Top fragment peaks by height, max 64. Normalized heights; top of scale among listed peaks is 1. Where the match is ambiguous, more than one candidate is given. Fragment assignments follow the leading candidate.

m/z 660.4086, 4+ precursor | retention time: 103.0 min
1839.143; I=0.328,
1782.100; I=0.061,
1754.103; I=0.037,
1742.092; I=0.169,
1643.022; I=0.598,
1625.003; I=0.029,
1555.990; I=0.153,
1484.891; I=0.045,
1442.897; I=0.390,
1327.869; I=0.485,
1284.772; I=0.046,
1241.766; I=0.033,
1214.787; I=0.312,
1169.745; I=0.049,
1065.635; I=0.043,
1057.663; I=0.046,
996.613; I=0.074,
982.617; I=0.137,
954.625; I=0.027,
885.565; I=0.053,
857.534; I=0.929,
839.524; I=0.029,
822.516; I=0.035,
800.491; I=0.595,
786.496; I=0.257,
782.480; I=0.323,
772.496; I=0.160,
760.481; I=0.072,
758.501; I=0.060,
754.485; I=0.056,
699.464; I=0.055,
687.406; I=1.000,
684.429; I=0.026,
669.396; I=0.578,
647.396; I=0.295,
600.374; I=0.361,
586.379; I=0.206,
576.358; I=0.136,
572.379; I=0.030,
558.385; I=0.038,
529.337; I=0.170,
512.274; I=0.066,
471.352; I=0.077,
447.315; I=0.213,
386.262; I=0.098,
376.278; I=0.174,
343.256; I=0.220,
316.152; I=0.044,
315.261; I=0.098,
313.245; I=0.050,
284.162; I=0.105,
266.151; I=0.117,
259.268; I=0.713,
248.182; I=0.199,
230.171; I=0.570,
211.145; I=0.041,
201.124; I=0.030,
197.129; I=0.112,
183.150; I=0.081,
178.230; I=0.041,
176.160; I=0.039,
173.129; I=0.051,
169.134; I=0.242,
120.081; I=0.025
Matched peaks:
internal PV-CO	169.13
internal SI-CO	173.13
internal IP-CO	183.15
internal PV	197.13
internal SI	201.12
internal IP	211.15
intact tag	230.17
internal PVS-H2O	266.15
internal PVS	284.16
a1	315.26
internal SID	316.15
b1	343.26
y1	376.28
y2	447.32
internal LK(+229.16)	471.35
internal PVSID	512.27
b2	529.34
a3	572.38
y3	576.36
internal DLK(+229.16)	586.38
b3	600.37
y4	647.40
b4-H2O	669.40
b4	687.41
internal IDLK(+229.16)	699.46
y5	760.48
a5	772.50
b5-H2O	782.48
b5	800.49
y6-H2O	839.52
y6	857.53
b7	996.61
b8-H2O	1065.64
y7	1214.79
y8	1327.87
y9	1442.90
y10	1555.99
y11-H2O	1625.00
y11	1643.02
y12	1742.09
a12	1754.10
b12	1782.10
y13	1839.14
ID: (+229.16)-IWASIPVSIDLK(+229.16)PIAEAK(+229.16)
ID confidence: confident, 99%
Alternative assignments: none found
Elemental formula: C116[13C]12H211N24[15N]3O31
Monoisotopic mass: 2637.6078 Da
Cleavages seen: 17 of 17
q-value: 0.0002
From protein: Alanine--tRNA ligase (alaS, O34526)
Location: 622-639
Protein's organism: Bacillus subtilis
Neutral mass: 2637.605 Da
Order not fixed by the main ion series: none

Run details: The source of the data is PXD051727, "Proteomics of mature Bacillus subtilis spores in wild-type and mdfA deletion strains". The analysed material came from Bacillus subtilis PY79. Conditions of this sample: strain: PY79; material: mature spores; extract: high pH reversed-phase peptide fraction; fraction: 8. Protease: trypsin. The measurements were made on Orbitrap Fusion.